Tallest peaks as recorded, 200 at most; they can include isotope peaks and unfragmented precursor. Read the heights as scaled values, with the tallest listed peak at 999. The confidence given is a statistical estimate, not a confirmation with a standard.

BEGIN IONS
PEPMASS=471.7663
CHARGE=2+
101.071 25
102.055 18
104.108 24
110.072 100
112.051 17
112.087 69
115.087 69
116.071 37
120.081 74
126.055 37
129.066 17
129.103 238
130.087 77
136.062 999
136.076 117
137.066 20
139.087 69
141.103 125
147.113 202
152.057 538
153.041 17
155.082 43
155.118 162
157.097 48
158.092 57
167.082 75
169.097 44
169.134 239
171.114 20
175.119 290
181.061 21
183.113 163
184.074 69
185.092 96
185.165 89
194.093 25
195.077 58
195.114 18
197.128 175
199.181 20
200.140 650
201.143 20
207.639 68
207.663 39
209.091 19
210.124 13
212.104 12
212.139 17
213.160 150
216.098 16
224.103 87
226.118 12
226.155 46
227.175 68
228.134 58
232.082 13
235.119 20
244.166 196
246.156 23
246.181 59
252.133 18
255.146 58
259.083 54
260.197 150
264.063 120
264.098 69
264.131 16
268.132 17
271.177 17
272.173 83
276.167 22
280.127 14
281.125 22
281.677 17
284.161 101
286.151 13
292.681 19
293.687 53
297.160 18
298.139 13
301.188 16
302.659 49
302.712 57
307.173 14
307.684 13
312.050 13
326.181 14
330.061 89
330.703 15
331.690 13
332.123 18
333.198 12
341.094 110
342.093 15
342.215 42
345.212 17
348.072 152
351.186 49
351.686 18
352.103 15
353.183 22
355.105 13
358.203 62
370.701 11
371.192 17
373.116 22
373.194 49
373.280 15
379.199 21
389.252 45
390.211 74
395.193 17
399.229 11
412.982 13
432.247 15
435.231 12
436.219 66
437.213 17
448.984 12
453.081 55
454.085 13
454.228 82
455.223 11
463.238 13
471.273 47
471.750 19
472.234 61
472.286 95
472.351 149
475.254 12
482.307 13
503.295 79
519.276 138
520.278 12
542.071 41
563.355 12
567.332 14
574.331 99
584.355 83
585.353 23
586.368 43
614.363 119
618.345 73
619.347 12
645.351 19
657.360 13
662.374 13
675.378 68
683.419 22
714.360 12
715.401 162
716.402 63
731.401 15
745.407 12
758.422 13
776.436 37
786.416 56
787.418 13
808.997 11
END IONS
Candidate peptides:
1. NIPVSSTPK (high, 99%)
PTMs: none; Error: -0.2 ppm; Share of listed intensity explained: 20%; Protein match: Argininosuccinate synthase (arg-1, V5IPG7); Position in protein: 169-177; Observed mass: 941.518 Da
Matched peaks: 147.11 y1 +K | 244.17 y2 +P | 345.21 y3 +T | 432.25 y4 +S | 519.28 y5 +S | 618.35 y6 +V | 715.40 y7 +P | 358.20 y7++ | 228.13 b2 +NI | 129.10 y1-H2O | 130.09 y1-NH3 | 226.16 y2-H2O | 210.12 b2-H2O | 307.17 b3-H2O | 200.14 a2 | 201.14 a2 13C | 520.28 y5 13C | 619.35 y6 13C | 716.40 y7 13C

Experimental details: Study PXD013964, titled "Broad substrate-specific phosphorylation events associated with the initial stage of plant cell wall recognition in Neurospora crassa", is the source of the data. organism=Neurospora crassa. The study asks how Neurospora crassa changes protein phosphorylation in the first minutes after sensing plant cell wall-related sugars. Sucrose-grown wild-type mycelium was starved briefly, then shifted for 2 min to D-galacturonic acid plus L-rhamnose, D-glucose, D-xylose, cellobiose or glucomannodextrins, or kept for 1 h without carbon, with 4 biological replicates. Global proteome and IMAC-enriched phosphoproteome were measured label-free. Sample details: strain: FGSC 2489; genotype: wild type; medium: Vogel's salts, pre-grown on 2% sucrose; treatment: glucomannodextrins; dose: 2 mM; time: 2 minute; extract: IMAC phosphopeptide enrichment. For digestion, trypsin was used. Acquisition was done on Q Exactive.